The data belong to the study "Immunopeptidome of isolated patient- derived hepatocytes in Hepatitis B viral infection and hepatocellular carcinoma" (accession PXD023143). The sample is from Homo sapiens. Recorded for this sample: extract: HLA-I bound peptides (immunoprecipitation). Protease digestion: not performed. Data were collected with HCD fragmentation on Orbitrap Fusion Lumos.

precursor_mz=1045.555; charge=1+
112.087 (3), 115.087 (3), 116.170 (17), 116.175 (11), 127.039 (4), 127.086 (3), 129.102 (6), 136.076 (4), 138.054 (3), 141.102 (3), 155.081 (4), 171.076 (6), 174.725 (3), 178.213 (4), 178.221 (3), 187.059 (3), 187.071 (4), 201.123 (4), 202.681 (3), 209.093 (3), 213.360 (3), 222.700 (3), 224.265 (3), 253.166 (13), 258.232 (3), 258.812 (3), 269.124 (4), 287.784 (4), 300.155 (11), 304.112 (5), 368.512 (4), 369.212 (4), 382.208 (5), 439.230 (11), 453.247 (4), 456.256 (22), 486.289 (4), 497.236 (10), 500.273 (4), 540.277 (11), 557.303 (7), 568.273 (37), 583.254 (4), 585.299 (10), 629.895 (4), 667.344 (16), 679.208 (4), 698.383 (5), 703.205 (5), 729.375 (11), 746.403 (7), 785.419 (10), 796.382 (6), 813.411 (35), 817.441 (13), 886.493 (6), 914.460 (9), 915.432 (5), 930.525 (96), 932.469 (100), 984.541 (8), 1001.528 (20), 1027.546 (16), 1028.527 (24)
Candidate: DAIREVETL
Match probability: 99%
Modified residues: none | Formula: C44H76N12O17 | From protein: Utrophin (UTRN, P46939) | Precursor neutral mass: 1044.548 Da | Stretches of unproven order: V6-E7
Interpreted peaks: 746.403: y6 | 930.525: y8 | 187.071: b2 | 300.155: b3 | 456.256: b4 | 585.299: b5 | 813.411: b7 | 914.460: b8 | 729.375: y6-17 | 439.230: b4-17 | 568.273: b5-17 | 667.344: b6-17 | 796.382: b7-17 | 557.303: a5 | 785.419: a7 | 1027.546: prec-18 | 1028.527: prec-17 | 112.087: R-17 immonium